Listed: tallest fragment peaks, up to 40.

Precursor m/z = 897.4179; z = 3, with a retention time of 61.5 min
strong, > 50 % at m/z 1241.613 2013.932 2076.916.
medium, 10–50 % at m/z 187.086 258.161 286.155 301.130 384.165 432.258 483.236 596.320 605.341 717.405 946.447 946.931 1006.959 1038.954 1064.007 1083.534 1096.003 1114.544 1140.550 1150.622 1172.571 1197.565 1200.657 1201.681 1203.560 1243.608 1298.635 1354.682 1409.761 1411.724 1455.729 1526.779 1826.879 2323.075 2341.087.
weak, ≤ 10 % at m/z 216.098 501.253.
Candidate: VWNTIGE[Carbamidomethyl]C[Carbamidomethyl]M[Oxidation]ATLTGHNDWVSAVR, probability 70%
Neutral mass: 2689.232 Da
Assigned peaks: y18 = 2076.916, y11 = 1241.613, b2 = 286.155, y6 = 717.405, y21-CH4SO = 2341.087, y10 = 1140.550, y9 = 1083.534, a2 = 258.161, b4-H2O = 483.236, y18^2 = 1038.954, y4 = 432.258, y12 = 1354.682, y14 = 1526.779, y13 = 1455.729, b5-H2O = 596.320, internal WN = 301.130, internal NT = 216.098, b4 = 501.253

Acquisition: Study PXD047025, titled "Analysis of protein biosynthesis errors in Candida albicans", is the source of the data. Sample origin: Candida albicans. Experimental condition: strain: T0; genotype: wild type; material: cells; medium: YPD; time: exponential phase (OD 1.0-1.5). Protein cleavage by trypsin. Spectrometer: Q Exactive.